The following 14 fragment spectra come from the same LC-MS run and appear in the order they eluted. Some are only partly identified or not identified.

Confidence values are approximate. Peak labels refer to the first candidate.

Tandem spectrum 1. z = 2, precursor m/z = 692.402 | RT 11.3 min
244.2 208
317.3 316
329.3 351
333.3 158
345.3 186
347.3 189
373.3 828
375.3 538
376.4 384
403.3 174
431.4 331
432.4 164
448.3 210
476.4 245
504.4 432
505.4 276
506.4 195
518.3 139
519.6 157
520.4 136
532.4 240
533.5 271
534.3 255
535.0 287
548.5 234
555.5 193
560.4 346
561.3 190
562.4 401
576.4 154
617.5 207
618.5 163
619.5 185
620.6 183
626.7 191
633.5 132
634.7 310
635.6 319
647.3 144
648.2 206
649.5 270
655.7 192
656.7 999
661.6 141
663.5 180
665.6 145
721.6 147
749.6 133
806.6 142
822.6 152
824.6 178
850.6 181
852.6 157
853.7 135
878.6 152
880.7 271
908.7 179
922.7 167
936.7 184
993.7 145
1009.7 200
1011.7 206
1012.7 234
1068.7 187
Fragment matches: nothing assigned
Rank 1: unassigned
Measured neutral mass: 1382.789 Da

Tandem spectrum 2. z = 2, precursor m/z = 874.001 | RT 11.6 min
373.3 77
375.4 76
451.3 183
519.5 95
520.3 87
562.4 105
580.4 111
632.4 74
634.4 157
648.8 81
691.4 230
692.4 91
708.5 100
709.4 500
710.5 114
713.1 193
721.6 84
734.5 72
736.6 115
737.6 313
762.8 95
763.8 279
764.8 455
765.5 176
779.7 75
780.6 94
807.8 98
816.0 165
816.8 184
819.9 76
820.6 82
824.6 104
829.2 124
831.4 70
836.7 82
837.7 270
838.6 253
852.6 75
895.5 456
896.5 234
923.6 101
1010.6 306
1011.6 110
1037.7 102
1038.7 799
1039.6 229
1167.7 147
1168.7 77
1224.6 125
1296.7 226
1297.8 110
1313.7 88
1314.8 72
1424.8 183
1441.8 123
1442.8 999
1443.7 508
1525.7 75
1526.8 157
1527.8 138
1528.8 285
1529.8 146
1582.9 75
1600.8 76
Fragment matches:
451.3 y1
562.4 y2-H2O
580.4 y2
691.4 y3-H2O
709.4 y3
710.5 y3 iso1
737.6 b1
824.6 a2
852.6 b2
895.5 y5
896.5 y5 iso1
923.6 b3
1010.6 y6
1011.6 y6 iso1
1038.7 b4
1039.6 b4 iso1
1167.7 b5
1168.7 b5 iso1
1296.7 b6
1297.8 b6 iso1
Rank 1: [+304.2054]-K[+304.2054]DADEEK[+304.2054] (fairly confident, 90%)
Measured neutral mass: 1745.987 Da

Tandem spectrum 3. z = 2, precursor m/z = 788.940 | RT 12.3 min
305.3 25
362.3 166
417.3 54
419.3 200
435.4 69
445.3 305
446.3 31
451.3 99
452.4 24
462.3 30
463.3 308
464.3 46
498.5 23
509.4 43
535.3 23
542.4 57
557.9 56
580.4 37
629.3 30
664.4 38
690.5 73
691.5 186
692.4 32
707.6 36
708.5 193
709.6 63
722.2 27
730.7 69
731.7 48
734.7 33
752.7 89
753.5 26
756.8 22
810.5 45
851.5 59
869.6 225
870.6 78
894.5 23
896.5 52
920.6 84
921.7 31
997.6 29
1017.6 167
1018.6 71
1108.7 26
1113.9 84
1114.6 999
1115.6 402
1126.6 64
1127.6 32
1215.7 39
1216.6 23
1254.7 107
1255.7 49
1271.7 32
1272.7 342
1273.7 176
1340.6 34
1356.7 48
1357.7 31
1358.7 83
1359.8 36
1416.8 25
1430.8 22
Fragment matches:
362.3 b1
435.4 a2
445.3 b2-H2O
451.3 y1
452.4 y1 iso1
463.3 b2
464.3 b2 iso1
509.4 y6^2+
542.4 b3-H2O
557.9 y7^2+
580.4 y2
690.5 y3-H2O
691.5 y3-NH3
692.4 y3-NH3 iso1
708.5 y3
709.6 y3 iso1
851.5 b6-H2O
869.6 b6
870.6 b6 iso1
920.6 y5
921.7 y5 iso1
997.6 b7
1017.6 y6
1018.6 y6 iso1
1108.7 b8-H2O
1114.6 y7
1115.6 y7 iso1
1126.6 b8
1127.6 b8 iso1
1215.7 y8
1216.6 y8 iso1
Rank 1: [+304.2054]-GTPPPDQEK[+304.2054] (fairly confident, 95%)
From protein: Serine beta-lactamase-like protein LACTB, mitochondrial (Lactb, D3ZFJ6) | Location: 242-250 | Measured neutral mass: 1575.865 Da

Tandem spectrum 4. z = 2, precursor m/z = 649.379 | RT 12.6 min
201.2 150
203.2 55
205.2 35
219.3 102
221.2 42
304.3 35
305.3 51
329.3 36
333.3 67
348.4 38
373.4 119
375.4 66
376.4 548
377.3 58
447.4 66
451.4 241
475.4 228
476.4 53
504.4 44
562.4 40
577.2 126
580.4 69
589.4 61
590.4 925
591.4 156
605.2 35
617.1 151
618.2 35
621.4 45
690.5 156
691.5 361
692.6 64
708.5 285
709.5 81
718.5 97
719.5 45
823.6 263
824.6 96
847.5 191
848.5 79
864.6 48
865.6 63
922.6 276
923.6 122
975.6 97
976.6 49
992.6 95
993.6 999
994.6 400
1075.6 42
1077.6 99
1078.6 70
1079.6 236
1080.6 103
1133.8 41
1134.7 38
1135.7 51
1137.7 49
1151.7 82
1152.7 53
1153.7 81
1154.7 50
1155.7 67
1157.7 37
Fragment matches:
348.4 a1
376.4 b1
377.3 b1 iso1
451.4 y1
504.4 b3
562.4 y2-H2O
580.4 y2
690.5 a5
718.5 b5
719.5 b5 iso1
847.5 b6
865.6 y5
922.6 y6
923.6 y6 iso1
Rank 1: [+304.2054]-AGADVEK[+304.2054] (leaning, 65%); else another sequence or form (doubtful, 35%)
Measured neutral mass: 1296.743 Da

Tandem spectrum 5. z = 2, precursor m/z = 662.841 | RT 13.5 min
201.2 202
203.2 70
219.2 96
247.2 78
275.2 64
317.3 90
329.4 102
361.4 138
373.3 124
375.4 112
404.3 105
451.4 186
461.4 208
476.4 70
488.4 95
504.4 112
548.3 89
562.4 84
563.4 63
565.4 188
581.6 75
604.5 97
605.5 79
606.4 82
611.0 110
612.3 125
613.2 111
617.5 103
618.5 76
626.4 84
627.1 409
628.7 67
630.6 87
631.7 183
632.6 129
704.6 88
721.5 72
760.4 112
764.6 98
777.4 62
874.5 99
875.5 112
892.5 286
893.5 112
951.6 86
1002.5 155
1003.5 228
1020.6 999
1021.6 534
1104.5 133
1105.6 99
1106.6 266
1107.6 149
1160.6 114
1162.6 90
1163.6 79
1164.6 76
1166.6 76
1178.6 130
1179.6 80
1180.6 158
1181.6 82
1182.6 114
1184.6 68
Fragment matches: nothing assigned
Rank 1: not identified
Measured neutral mass: 1323.667 Da

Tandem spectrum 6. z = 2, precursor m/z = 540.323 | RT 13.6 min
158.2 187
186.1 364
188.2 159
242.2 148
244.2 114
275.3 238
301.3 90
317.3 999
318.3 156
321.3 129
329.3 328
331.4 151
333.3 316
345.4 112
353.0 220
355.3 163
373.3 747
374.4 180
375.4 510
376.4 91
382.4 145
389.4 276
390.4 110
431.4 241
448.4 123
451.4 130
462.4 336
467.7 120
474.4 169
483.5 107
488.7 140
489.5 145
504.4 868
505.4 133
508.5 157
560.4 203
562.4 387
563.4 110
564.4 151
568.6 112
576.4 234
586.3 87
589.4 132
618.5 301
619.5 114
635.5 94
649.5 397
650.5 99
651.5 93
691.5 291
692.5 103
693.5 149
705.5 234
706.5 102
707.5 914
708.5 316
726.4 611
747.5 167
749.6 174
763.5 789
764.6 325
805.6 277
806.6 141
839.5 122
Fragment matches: nothing assigned
Rank 1: no peptide assigned
Measured neutral mass: 1078.631 Da

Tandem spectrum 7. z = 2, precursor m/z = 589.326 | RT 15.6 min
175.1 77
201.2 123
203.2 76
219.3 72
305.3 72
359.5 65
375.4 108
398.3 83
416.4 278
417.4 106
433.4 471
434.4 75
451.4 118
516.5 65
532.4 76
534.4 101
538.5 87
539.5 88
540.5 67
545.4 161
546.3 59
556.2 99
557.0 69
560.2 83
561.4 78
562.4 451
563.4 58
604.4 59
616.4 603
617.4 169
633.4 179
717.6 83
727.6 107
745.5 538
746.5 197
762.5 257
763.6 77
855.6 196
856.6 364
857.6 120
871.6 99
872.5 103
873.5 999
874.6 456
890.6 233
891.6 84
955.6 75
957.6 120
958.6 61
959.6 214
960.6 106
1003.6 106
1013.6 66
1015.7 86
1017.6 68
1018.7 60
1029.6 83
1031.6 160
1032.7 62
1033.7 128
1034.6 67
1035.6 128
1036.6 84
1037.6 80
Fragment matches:
175.1 y1
398.3 y3-H2O
416.4 y3
417.4 y3 iso1
433.4 b1
434.4 b1 iso1
534.4 a2
545.4 y4 or b2-NH3
562.4 b2
563.4 b2 iso1
616.4 y5
617.4 y5 iso1
633.4 b3
745.5 y6
746.5 y6 iso1
762.5 b4
763.6 b4 iso1
872.5 b5-H2O
873.5 b5-NH3
874.6 b5-NH3 iso1
890.6 b5
891.6 b5 iso1
1003.6 b6
Rank 1: [+304.2054]-QEAEQLR (fairly confident, 85%); else another sequence or form (doubtful, 15%)
Measured neutral mass: 1176.637 Da

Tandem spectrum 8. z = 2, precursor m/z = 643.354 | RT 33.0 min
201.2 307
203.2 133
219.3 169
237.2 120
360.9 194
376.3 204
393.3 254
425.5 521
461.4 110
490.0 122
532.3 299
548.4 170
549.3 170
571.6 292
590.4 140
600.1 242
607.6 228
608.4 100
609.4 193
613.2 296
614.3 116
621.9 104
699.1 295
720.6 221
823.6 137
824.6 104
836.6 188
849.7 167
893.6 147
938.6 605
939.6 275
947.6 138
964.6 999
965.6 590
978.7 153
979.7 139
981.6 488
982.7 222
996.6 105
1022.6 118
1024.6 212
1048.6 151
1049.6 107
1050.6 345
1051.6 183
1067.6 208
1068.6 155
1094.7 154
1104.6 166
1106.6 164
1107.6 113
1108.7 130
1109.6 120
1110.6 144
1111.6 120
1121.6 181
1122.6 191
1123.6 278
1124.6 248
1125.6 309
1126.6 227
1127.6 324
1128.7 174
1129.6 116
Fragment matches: nothing assigned
Rank 1: unassigned
Measured neutral mass: 1284.693 Da

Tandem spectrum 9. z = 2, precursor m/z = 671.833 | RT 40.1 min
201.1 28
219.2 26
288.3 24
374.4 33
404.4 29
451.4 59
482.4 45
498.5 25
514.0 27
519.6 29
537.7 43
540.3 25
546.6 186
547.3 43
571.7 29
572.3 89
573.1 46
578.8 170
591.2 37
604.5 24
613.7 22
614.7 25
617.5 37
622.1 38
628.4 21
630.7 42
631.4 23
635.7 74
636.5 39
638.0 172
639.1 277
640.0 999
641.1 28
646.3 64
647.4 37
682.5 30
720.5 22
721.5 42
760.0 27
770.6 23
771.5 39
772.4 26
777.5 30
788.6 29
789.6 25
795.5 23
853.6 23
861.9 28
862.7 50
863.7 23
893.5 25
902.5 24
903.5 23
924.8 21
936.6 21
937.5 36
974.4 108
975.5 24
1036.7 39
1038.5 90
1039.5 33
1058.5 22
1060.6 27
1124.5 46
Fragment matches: nothing assigned
Rank 1: unknown
Measured neutral mass: 1341.651 Da

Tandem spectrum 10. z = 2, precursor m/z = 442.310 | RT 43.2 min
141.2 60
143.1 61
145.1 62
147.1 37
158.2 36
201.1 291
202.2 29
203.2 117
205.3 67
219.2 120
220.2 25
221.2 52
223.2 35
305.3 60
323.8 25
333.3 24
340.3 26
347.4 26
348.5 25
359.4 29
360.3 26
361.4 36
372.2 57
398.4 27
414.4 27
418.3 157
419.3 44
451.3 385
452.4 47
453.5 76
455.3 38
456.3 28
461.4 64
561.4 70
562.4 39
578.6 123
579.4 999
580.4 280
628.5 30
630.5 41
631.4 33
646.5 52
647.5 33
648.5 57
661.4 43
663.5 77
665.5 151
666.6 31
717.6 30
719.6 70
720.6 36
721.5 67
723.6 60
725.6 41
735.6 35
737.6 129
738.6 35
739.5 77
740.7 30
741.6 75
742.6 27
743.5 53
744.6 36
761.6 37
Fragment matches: nothing assigned
Rank 1: no confident match
Measured neutral mass: 882.605 Da

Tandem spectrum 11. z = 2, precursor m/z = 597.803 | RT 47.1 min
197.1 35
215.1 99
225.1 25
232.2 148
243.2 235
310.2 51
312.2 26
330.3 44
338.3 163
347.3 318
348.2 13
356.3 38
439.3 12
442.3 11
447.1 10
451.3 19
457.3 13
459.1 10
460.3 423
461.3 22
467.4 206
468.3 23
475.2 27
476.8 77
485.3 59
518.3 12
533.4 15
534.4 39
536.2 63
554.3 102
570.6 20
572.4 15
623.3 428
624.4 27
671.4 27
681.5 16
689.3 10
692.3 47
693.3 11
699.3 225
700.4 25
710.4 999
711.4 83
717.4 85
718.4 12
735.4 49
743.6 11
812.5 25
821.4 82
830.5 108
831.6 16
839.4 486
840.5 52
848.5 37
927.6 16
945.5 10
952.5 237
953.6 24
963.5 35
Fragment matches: nothing assigned
Rank 1: no reliable match
Measured neutral mass: 1193.591 Da

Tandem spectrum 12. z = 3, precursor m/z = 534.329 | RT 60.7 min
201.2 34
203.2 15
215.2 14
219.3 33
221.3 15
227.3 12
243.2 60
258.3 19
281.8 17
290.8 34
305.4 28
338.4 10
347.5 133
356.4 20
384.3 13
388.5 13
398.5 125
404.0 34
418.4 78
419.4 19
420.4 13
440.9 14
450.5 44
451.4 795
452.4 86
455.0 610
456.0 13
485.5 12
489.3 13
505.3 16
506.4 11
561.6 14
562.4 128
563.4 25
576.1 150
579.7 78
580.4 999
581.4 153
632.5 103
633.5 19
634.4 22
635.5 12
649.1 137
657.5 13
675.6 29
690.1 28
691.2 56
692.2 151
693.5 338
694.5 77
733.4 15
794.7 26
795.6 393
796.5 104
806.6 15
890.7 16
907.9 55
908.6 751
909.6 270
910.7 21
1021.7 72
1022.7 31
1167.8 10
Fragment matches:
290.8 y2^2+
347.5 y3^2+
398.5 b4^2+
404.0 y4^2+
418.4 b1
419.4 b1 iso1
451.4 y1
452.4 y1 iso1
455.0 b5^2+
562.4 y2-H2O
576.1 b7^2+
580.4 y2
581.4 y2 iso1
632.5 b3
633.5 b3 iso1
675.6 y3-H2O
693.5 y3
694.5 y3 iso1
795.6 b4
796.5 b4 iso1
806.6 y4
908.6 b5
909.6 b5 iso1
1021.7 b6
1022.7 b6 iso1
Rank 1: [+304.2054]-IVDYLLEK[+304.2054] (fairly confident, 90%)
From protein: Unconventional myosin-X (Myo10, D3ZJP6) | Location: 240-247 | Measured neutral mass: 1599.965 Da

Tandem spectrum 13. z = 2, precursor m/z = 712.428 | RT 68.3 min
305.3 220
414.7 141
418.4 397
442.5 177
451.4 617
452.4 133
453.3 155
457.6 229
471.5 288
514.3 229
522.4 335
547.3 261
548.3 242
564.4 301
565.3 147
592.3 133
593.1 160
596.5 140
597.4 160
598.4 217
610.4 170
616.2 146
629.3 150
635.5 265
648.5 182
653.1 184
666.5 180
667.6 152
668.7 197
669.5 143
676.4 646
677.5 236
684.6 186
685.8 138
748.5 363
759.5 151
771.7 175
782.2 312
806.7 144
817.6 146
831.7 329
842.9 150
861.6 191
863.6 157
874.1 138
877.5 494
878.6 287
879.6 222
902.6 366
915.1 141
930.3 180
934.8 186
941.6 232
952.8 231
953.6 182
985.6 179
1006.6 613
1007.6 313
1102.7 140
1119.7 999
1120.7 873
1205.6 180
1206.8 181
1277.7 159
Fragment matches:
418.4 b1
522.4 y4
547.3 b2
635.5 y5
648.5 a3
676.4 b3
677.5 b3 iso1
748.5 y6
877.5 y7
878.6 y7 iso1
902.6 b5
985.6 b6-H2O
1006.6 y8
1007.6 y8 iso1
1102.7 b7
Rank 1: [+304.2054]-LEELITVFR (leaning, 80%); else another sequence or form (doubtful, 20%)
Measured neutral mass: 1422.841 Da

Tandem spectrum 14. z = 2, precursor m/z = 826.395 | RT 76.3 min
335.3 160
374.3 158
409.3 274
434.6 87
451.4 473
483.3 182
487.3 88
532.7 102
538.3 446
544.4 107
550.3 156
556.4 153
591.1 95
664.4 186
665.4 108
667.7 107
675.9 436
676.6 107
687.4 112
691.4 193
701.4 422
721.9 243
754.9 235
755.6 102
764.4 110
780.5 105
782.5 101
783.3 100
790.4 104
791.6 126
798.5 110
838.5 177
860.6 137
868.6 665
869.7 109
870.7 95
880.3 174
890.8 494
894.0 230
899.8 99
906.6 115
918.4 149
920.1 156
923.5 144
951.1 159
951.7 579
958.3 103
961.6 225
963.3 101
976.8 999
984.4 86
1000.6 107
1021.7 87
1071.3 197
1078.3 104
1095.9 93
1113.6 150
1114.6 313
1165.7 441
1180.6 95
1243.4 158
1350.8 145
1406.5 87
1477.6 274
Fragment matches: nothing assigned
Rank 1: no reliable match
Measured neutral mass: 1650.775 Da

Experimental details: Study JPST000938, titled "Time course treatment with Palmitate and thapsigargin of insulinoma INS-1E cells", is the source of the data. Organism of origin: Rattus rattus. The sample: material: INS-1E insulinoma cells; strain: INS-1E. Cleaved with trypsin. Fragmentation: CID; instrument: LTQ Orbitrap Velos. Fragment m/z values are accurate only to about 0.5.